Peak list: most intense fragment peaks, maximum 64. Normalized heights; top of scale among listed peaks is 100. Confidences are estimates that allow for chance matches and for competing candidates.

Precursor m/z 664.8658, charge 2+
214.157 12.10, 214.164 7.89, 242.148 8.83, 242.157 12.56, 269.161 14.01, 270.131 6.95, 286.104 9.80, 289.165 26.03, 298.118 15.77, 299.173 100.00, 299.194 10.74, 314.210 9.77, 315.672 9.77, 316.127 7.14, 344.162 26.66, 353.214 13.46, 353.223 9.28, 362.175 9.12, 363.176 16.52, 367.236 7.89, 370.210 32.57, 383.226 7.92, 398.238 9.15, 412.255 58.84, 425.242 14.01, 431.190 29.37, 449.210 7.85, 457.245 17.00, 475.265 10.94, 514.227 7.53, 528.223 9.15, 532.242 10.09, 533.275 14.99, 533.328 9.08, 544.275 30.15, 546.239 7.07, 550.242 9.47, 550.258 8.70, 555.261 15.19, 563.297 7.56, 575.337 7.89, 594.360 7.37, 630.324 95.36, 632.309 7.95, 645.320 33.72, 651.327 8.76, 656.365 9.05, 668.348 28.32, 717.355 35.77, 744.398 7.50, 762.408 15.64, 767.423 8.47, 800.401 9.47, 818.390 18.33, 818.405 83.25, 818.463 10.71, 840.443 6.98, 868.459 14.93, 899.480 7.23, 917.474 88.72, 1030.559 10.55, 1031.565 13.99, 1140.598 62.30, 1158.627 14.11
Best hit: GIQIVTSPYTIH 0.99
Modified residues: none
Precursor mass error: +2.6 ppm
Intensity explained: 52%
Backbone bonds with an ion: 9 of 11
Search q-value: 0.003
Ion assignments: internal IQ-28 at 214.16 | internal IQ at 242.15 | y2 at 269.16 | b3 at 299.17 | internal IVT at 314.21 | y3 at 370.21 | b4 at 412.26 | y4 at 533.28 | b6-18 at 594.36 | y5 at 630.32 | y6 at 717.36 | y7-18 at 800.40 | y7 at 818.41 | y8 at 917.47 | y9 at 1030.56 | y10-18 at 1140.60 | y10 at 1158.63

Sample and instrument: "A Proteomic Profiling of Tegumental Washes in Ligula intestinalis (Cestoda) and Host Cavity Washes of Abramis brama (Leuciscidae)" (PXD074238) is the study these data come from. The study characterises the host–parasite interface between Ligula intestinalis plerocercoids and their fish host, the common bream. Proteomes of tegumental washes from the parasite surface and of body cavity washes from infected and uninfected bream were compared, with each sample run in duplicate. Sample details: extract: PBS wash with protease inhibitors. The peptides come from proteins digested with trypsin. Spectra were acquired on timsTOF Pro.